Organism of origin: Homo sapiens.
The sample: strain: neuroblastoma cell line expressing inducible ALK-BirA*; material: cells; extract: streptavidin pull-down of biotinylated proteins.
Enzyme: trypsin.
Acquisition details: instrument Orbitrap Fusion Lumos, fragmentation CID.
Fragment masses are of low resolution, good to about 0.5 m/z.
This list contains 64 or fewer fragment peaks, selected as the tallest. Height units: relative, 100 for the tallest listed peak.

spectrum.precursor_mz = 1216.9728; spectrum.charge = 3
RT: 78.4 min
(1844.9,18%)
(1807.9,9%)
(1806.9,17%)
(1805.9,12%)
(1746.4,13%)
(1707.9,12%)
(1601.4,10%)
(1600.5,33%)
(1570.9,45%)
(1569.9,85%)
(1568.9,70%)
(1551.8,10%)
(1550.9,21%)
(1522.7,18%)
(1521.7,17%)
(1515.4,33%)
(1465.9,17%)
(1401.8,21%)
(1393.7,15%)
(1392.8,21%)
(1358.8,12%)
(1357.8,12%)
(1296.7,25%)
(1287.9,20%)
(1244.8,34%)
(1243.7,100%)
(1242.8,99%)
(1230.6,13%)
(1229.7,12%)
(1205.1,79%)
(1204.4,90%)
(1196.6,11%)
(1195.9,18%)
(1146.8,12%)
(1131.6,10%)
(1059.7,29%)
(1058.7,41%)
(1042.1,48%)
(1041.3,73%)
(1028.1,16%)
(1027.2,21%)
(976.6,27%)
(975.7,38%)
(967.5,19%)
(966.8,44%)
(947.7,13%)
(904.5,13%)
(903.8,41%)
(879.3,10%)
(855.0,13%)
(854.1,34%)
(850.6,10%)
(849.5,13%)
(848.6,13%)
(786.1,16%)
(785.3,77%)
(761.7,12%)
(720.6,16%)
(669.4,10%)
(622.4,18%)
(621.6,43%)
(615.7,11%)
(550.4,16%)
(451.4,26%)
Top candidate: (tmtpro)-GLGHGAFGEVYEGQVSGMPNDPSPLQVAVK(tmtpro)
Confidence: 0.99
Runners-up: nothing close
PTMs: a TMTpro tag on the N-terminus and a TMTpro tag on K30
Formula: C150[13C]14H256N38[15N]4O49S
Calculated monoisotopic mass: 3647.8903 Da
Mass error: +1.7 ppm
Share of listed intensity explained: 61%
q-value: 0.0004
From protein: ALK tyrosine kinase receptor (ALK, Q9UM73)
Stretches of unproven order: G1-H4, G5-V10, G13-Q14, S16-G17, P19-N20, P22-S23, P24-L25
Ions assigned: y1 451.4 | y2 550.4 | y3 621.6 | y4 720.6 | y5 848.6 | y7 1058.7 | y9 1242.8 | y10 1357.8 | y12 1568.9 | y12^2+ 785.3 | b4 669.4 | b10 1229.7 | b11 1392.8 | b12 1521.7 | b12^2+ 761.7 | b14^2+ 854.1 | b15 1805.9 | b15^2+ 903.8 | b17^2+ 975.7 | b18^2+ 1041.3 | b20^2+ 1146.8 | b21^2+ 1204.4 | y17-H2O^2+ 1027.2 | b22-H2O^2+ 1243.7 | y3 isotope 622.4 | y7 isotope 1059.7 | y10 isotope 1358.8 | b11 isotope 1393.7 | b12 isotope 1522.7 | y12 isotope 1569.9 | b15 isotope 1806.9